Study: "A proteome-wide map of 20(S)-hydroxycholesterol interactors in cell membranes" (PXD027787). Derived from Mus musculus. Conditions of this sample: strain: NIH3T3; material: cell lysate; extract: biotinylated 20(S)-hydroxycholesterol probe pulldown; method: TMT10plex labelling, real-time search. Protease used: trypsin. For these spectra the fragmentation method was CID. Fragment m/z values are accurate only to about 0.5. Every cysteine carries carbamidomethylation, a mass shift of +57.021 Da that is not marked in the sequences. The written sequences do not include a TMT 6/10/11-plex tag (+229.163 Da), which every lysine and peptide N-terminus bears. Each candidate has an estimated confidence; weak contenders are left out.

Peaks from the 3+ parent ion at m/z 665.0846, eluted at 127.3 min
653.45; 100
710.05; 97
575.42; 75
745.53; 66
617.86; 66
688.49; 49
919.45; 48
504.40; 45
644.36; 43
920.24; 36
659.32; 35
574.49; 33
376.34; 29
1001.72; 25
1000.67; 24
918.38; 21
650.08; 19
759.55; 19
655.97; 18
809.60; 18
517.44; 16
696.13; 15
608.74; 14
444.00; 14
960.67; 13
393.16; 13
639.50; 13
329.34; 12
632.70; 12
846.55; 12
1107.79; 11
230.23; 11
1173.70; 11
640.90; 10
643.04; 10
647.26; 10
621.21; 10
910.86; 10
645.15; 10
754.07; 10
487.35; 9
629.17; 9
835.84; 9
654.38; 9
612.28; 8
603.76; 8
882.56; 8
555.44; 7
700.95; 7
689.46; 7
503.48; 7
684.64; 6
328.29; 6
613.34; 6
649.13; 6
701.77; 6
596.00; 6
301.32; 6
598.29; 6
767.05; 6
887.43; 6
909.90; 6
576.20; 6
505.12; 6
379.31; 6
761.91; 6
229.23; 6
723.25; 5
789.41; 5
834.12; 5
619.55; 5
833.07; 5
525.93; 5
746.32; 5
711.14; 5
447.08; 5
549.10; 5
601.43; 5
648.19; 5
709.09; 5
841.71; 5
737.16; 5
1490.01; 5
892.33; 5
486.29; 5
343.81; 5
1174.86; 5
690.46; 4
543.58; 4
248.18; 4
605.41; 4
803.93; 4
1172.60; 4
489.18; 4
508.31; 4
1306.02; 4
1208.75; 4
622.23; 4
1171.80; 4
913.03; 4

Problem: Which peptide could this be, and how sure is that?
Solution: VKVTFNSALAQK - high

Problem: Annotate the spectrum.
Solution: 301.32 [a1]; 329.34 [b1]; 343.81 [b2 2+]; 376.34 [y1]; 444.00 [b4 2+]; 487.35 [y2-NH3]; 504.40 [y2]; 517.44 [b5 2+]; 574.49 [b6 2+]; 575.42 [y3]; 617.86 [b7 2+]; 644.36 [b8-H2O 2+]; 653.45 [b8 2+]; 659.32 [p-H2O 3+]; 688.49 [y4]; 689.46 [y4 M+1]; 710.05 [b9 2+]; 745.53 [b10 2+]; 759.55 [y5]; 809.60 [b11 2+]; 833.07 [y11 2+]; 846.55 [y6]; 960.67 [y7]; 1107.79 [y8]; 1208.75 [y9]; 1490.01 [b10]

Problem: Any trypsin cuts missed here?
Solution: Yes; the enzyme missed 1, after K2.

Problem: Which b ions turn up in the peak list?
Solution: b1, b2, b4, b5, b6, b7, b8, b9, b10 and b11.

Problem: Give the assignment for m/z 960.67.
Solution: The signal at m/z 960.67 is annotated y7: the last 7 residues (NSALAQK), charge 1+.

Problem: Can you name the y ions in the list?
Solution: y1, y2, y3, y4, y5, y6, y7, y8, y9 and y11.